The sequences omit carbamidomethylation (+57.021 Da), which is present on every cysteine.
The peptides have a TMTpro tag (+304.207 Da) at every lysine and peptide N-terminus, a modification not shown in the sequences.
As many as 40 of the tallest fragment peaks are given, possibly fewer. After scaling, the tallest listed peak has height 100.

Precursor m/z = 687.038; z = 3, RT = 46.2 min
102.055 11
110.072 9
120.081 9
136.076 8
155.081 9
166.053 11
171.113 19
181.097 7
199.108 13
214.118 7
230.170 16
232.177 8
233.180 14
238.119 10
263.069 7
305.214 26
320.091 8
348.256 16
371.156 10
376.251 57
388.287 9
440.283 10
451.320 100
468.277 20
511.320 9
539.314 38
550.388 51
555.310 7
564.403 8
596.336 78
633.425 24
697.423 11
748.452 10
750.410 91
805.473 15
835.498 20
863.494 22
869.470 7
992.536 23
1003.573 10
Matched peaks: y1 +K 451.320, y2 +V 550.388, y3 +M[Oxidation] 697.423, y5 +GN[Deamidated] 869.470, b1 +A 376.251, b2 +Y 539.314, b3 +G 596.336, b5 +PG 750.410, b6 +I 863.494, b7 +E 992.536, y3-CH4SO 633.425, y4-CH4SO 748.452, y5-CH4SO 805.473, y7-CH4SO 1003.573, a1 348.256, a2 511.320, a6 835.498, int(GP) 155.081, int(GI) 171.113, int(PT-H2O) 181.097, int(PT) 199.108, int(N[Deamidated]M[Oxidation]) 263.069, int(GN[Deamidated]M[Oxidation]) 320.091, int(PTGN[Deamidated]) 371.156, immonium E 102.055, immonium Y 136.076, whole tag 305.214
Putative peptide: AYGPGIEPTGN[Deamidated]M[Oxidation]VK (0.95)
Mods: deamidation on N11 and oxidation on M12; Chemical formula: C79[13C]14H149N17[15N]4O28S; Calculated monoisotopic mass: 2058.0953 Da; Intensity explained: 84%; Backbone bonds with an ion: 10 of 13; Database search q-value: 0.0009

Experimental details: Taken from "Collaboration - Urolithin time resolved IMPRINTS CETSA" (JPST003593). The specimen is from Homo sapiens. Sample details: strain: HEK293; material: cells; fraction: 8. Digestion of the proteins employed trypsin. Fragmentation was carried out by HCD, with Q Exactive as the instrument.